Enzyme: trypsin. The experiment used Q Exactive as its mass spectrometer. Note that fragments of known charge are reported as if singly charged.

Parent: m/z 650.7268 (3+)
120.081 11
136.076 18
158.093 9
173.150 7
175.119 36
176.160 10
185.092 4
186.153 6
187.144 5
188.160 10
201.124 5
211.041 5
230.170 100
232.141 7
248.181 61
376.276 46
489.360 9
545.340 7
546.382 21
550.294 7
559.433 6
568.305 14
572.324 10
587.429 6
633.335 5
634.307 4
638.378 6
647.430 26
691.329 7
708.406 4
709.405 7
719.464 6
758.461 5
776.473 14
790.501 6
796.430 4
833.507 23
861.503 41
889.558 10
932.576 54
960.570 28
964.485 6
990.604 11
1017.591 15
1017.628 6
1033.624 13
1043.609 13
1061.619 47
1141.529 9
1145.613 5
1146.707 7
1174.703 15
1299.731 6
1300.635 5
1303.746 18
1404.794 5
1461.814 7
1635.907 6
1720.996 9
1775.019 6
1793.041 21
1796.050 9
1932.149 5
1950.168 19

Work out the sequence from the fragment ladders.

The precursor's neutral mass is 1949.159 Da, given m/z 650.7268 and charge 3+.

y ladder as read from the C-terminus, with water plus a proton (19.018) as the base:
y1 376.276: +357.258 = K(+229.16)
y2 489.360: +113.084 = L/I
y3 546.382: +57.022 = G
y4 647.430: +101.048 = T
y5 776.473: +129.043 = E
y6 889.558: +113.085 = L/I
y7 990.604: +101.046 = T
Mass difference, last y ion to MH+: 959.56 = unidentified residues

The b ions, taken from the N-terminus, build up from a proton (1.007):
b1 587.429: +586.422 = K(+229.16) with the terminal +229.16
b3 861.503: +274.074 = a gap that fits C(+57.02) + N (order open)
b4 960.570: +99.067 = V
b5 1061.619: +101.049 = T
b6 1174.703: +113.084 = L/I
b7 1303.746: +129.043 = E
b8 1404.794: +101.048 = T
b9 1461.814: +57.020 = G
Remainder from the last b ion to MH+ minus water: 470.34 = a gap that fits K(+229.16) + L/I (order open)

Putting the steps together: [+229.1629]-K[+229.1629][gap 274.074]VTLETGLK[+229.1629]. This is not a full sequence. L is written for L/I.

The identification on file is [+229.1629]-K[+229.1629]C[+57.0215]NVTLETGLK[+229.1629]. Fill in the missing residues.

274.074 = C[+57.0215]N (calculated 274.074)
Its calculated mass is 1949.159 Da, and the precursor gives 1949.159.

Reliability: 0.99
Fragment ions: cleaved tag 230.170 | y1 376.276 | y2 489.360 | y8^2+ 545.340 | y3 546.382 | a1 559.433 | b1 587.429 | y4 647.430 | a2 719.464 | y5-H2O 758.461 | y5 776.473 | a3 833.507 | b3 861.503 | y6 889.558 | a4 932.576 | b4 960.570 | y7 990.604 | a5 1033.624 | b5-H2O 1043.609 | b5 1061.619 | a6 1146.707 | b6 1174.703 | b7 1303.746 | b8 1404.794 | b9 1461.814 | precursor 1950.168